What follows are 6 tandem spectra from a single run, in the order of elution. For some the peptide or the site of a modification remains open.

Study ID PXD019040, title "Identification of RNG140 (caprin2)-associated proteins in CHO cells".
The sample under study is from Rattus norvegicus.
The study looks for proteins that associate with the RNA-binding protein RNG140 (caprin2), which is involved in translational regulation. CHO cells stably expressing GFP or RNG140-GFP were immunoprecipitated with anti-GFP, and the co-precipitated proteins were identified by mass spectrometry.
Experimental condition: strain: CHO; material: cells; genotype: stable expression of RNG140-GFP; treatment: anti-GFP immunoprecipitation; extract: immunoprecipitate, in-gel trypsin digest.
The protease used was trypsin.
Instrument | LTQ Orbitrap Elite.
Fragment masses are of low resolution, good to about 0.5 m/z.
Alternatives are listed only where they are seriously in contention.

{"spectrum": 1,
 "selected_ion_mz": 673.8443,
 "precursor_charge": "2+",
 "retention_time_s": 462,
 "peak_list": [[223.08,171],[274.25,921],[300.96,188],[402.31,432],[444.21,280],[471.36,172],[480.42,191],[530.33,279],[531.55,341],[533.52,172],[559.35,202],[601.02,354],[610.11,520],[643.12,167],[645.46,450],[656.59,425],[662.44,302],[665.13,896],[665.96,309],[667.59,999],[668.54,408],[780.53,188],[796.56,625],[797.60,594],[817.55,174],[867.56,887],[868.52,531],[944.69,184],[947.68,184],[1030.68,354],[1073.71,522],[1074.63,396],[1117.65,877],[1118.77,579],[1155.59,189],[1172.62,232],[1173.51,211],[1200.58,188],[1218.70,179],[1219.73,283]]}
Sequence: KTSYAQ(+0.98)HQQVR
Probability: 85%
Competing matches: KTSYAQHQQ(+0.98)VR 5%; KTSYAQHQ(+0.98)QVR 5%
The doubt is over which residue is modified.
Formula: C57H91N19O19
Intensity explained: 72%
Marked peaks, assuming the first: y5+ at 667.59, y2+ at 274.25, p-H2O++ at 665.13, y7+ at 867.56, y9+ at 1117.65, y6+ at 796.56, y9+ M+1 at 1118.77, y7+ M+1 at 868.52, b9+ at 1073.71, y10++ at 610.11, y3+ at 402.31, y5+ M+1 at 668.54, b9+ M+1 at 1074.63, y8+ at 1030.68, b6-H2O+ at 662.44, y4+ at 530.33, b10+ at 1172.62, b10+ M+1 at 1173.51, y9++ at 559.35, b4+ at 480.42, b10-NH3+ at 1155.59, y10-H2O+ at 1200.58, y10+ at 1218.70, b7+ at 817.55, b5-H2O+ at 533.52

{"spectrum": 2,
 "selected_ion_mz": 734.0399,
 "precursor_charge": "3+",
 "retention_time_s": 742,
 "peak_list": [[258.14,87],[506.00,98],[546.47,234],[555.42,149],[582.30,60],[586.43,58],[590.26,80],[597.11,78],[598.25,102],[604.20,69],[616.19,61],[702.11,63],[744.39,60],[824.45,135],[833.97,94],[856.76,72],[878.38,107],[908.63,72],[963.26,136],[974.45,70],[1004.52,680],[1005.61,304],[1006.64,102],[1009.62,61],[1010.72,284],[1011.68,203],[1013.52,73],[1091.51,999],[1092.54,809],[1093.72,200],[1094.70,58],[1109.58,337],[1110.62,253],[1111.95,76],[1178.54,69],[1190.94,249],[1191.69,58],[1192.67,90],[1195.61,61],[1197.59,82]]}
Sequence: LGHVVM(+15.99)GNN(+0.98)AVSPYQQVIEK
Probability: 60%
Competing matches: LGHVVM(+15.99)GN(+0.98)NAVSPYQQVIEK 15%; anything else 25%
The doubt is over which residue is modified.
Marked peaks, assuming the first: y9+ at 1091.51, y9+ M+1 at 1092.54, y8+ at 1004.52, b11+ at 1109.58, y8+ M+1 at 1005.61, b10+ at 1010.72, b11+ M+1 at 1110.62, b11-H2O++ or y9++ at 546.47, b10+ M+1 at 1011.68, b11++ at 555.42, b18++ at 963.26, b8+ at 824.45, b10++ at 506.00, y2-H2O+ at 258.14, b12-H2O+ at 1178.54, y6+ at 744.39

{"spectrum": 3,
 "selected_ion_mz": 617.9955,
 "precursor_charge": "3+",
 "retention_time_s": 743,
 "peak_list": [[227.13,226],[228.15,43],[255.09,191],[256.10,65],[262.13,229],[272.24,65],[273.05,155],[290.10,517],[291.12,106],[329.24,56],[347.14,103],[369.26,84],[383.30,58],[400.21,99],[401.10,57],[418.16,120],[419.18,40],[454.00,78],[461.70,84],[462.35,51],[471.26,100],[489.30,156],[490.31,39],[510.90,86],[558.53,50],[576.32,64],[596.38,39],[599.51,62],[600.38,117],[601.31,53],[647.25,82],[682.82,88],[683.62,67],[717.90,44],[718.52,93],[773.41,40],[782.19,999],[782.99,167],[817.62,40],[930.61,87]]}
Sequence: SW(+15.99)GAASAGLLPNDKVPPR
Probability: 75%
Competing matches: anything else 25%
Marked peaks: y16++ at 782.19, b2+ at 290.10, a2+ at 262.13, y2-NH3+ at 255.09, b5+ at 489.30, b4+ at 418.16, b3+ at 347.14, b5-H2O+ at 471.26, b4-H2O+ or b9-H2O++ at 400.21, y13++ at 682.82, b10+ at 930.61, y3+ at 369.26, y8++ at 461.70, b7+ at 647.25, y2+ at 272.24, b6+ at 576.32, y14++ at 717.90, b4+ M+1 at 419.18, b5+ M+1 at 490.31, y5+ at 596.38

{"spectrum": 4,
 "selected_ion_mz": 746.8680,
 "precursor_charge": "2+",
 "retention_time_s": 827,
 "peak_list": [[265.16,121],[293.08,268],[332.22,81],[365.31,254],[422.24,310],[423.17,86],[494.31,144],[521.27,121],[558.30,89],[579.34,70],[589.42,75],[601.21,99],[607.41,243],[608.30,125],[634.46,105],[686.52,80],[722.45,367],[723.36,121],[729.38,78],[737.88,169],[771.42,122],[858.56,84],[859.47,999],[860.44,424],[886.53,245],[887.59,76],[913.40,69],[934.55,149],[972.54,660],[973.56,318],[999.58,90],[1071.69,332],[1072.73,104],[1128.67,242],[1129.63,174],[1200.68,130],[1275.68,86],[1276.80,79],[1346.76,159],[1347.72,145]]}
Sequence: YEEVLHN(+0.98)LEFAK
Probability: 99%
Competing matches: n/a
Formula: C69H101N15O22
Intensity explained: 91%
Marked peaks: y7+ at 859.47, y8+ at 972.54, y7+ M+1 at 860.44, y6+ at 722.45, y9+ at 1071.69, y8+ M+1 at 973.56, b3+ at 422.24, b2+ at 293.08, y3+ at 365.31, b7+ at 886.53, y5+ at 607.41, b9+ at 1128.67, b9+ M+1 at 1129.63, p-H2O++ at 737.88, b11+ at 1346.76, b11+ M+1 at 1347.72, y4+ at 494.31, y10+ at 1200.68, y5+ M+1 at 608.30, b6+ at 771.42, y6+ M+1 at 723.36, a2+ at 265.16, b4+ at 521.27, b5+ at 634.46, y9+ M+1 at 1072.73, y10++ at 601.21, b8+ at 999.58, b10+ at 1275.68, b3+ M+1 at 423.17, b10+ M+1 at 1276.80, b7+ M+1 at 887.59, y5-H2O+ at 589.42

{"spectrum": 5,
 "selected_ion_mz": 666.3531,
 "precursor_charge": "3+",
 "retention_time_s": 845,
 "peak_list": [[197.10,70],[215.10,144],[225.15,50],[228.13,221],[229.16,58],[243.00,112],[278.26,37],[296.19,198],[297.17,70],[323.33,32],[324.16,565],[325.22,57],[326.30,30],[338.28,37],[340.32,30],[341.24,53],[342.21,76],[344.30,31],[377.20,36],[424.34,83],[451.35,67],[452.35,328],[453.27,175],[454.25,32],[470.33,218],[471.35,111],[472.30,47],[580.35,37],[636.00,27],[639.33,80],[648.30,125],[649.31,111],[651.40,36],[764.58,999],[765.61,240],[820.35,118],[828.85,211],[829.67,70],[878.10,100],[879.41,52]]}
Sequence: ELVQPEIQPQ(+0.98)EFLNRR
Probability: 35%
Competing matches: ELVQPEIQPQEFLN(+0.98)RR 25%; ELVQPEIQ(+0.98)PQEFLNRR 25%; anything else 15%
The doubt is over which residue is modified.
Marked peaks, assuming the first: y12++ at 764.58, b3-H2O+ at 324.16, b4-H2O+ at 452.35, b4+ at 470.33, y13++ at 828.85, a2+ at 215.10, b2+ at 243.00, y14++ at 878.10, b3+ at 342.21, b2-H2O+ at 225.15, y10++ at 651.40

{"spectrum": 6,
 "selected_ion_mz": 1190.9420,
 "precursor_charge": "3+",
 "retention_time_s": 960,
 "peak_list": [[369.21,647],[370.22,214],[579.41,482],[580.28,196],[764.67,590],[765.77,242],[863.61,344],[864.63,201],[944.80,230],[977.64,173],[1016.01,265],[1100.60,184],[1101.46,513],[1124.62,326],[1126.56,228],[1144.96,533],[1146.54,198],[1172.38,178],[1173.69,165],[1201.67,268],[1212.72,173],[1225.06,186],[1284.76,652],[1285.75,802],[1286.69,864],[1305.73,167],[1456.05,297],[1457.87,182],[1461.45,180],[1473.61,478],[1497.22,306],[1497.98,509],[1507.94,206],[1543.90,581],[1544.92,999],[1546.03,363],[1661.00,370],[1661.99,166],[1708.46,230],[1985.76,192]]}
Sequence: GFQ(+0.98)LPPASGSSAAISTAPFQAMQTVFNVNAPLPPR
Probability: 45%
Competing matches: GFQLPPASGSSAAISTAPFQ(+0.98)AMQTVFNVNAPLPPR 15%; GFQLPPASGSSAAISTAPFQAMQ(+0.98)TVFNVNAPLPPR 15%; GFQLPPASGSSAAISTAPFQAMQTVFNVNAPLPPR isolated at M+1 5%; anything else 20%
Marked peaks, assuming the first: b17+ at 1544.92, b14+ at 1285.75, y3+ at 369.21, y7+ at 764.67, b12+ at 1101.46, y5+ at 579.41, b16+ at 1473.61, b17+ M+1 at 1546.03, y8+ at 863.61, y10+ at 1124.62, b30++ at 1497.22, y7+ M+1 at 765.77, y3+ M+1 at 370.22, y8+ M+1 at 864.63, y5+ M+1 at 580.28, b29++ at 1461.45, b13+ at 1172.38, y9+ at 977.64, y25-H2O++ at 1305.73